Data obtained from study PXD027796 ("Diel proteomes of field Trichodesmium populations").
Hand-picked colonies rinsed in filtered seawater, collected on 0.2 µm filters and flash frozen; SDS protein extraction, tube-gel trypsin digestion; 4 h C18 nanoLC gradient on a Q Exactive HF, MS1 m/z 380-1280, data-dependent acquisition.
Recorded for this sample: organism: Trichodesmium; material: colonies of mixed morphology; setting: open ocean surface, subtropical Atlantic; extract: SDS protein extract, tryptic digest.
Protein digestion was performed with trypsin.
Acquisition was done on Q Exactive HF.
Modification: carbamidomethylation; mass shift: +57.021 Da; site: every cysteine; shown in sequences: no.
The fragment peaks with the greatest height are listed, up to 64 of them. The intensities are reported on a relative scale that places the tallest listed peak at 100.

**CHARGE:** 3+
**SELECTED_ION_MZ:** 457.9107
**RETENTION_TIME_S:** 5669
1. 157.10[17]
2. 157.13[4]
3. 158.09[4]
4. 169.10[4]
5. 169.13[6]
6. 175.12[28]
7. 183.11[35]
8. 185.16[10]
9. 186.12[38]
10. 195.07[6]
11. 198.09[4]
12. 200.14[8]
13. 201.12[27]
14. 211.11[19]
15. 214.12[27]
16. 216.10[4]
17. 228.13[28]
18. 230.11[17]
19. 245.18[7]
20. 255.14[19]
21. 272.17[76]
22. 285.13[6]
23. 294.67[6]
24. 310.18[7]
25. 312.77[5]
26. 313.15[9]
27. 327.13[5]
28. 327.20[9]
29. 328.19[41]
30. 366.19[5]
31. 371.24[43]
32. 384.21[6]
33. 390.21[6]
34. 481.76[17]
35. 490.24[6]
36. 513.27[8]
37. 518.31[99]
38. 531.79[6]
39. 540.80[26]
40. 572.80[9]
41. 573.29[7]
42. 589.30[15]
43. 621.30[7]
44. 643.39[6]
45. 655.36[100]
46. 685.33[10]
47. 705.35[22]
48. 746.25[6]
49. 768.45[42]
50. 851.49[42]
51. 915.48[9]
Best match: LNTQM(+15.99)IHFVPR, moderate, 75%; LNTQM(+15.99)LHFVPR, very low, 25%
Annotated peaks (best match): 655.36 [y5]; 518.31 [y4]; 272.17 [y2]; 371.24 [y3]; 768.45 [y6]; 851.49 [y7-CH4SO]; 328.19 [y5^2]; 186.12 [y3^2]; 228.13 [b2]; 175.12 [y1]; 540.80 [y9-CH4SO^2]; 211.11 [b2-NH3]; 255.14 [y2-NH3]; 230.11 [int TQ]; 572.80 [y9^2]; 915.48 [y7]; 200.14 [a2]; 621.30 [y10-NH3^2]; 285.13 [int HF]; 198.09 [int NT-H2O]; 216.10 [int NT]; 158.09 [y1-NH3]